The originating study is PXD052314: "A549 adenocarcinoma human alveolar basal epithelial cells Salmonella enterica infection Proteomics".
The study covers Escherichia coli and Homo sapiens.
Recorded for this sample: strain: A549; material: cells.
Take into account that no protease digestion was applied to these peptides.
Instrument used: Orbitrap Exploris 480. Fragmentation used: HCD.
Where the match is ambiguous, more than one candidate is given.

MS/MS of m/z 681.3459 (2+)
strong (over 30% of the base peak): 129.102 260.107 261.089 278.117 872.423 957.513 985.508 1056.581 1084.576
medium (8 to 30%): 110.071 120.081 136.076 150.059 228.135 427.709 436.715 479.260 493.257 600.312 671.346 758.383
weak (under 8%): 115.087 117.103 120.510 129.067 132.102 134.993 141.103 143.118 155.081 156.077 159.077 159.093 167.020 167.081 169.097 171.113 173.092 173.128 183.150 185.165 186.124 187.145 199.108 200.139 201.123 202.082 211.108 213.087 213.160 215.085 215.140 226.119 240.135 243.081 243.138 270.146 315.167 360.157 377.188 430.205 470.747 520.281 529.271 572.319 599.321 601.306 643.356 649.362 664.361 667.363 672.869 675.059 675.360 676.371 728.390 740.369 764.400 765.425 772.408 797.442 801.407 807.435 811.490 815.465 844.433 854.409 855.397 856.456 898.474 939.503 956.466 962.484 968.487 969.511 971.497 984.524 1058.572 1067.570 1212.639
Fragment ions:
150.06,y1
278.12,y2
377.19,y3
159.08,b2
430.21,b4
529.27,b5
600.31,b6
671.35,b7
758.38,b8
872.42,b9
436.72,b9^2
985.51,b10
493.26,b10^2
1084.58,b11
1212.64,b12
260.11,y2-H2O
261.09,y2-NH3
360.16,y3-NH3
740.37,b8-H2O
854.41,b9-H2O
855.40,b9-NH3
427.71,b9-H2O^2
968.49,b10-NH3
572.32,a6
643.36,a7
844.43,a9
957.51,a10
1056.58,a11
143.12,int VA-CO
171.11,int VA
185.17,int IV-CO
200.14,int NI-CO
202.08,int SN
213.16,int IV
228.14,int NI
315.17,int SNI
Match: ASDRVAASNIVQM
Estimated confidence: secure, 99%
PTMs: none
Formula: C55H96N18O20S
Error: +0.3 ppm
Intensity explained: 67%
Cleavages seen: 10 of 12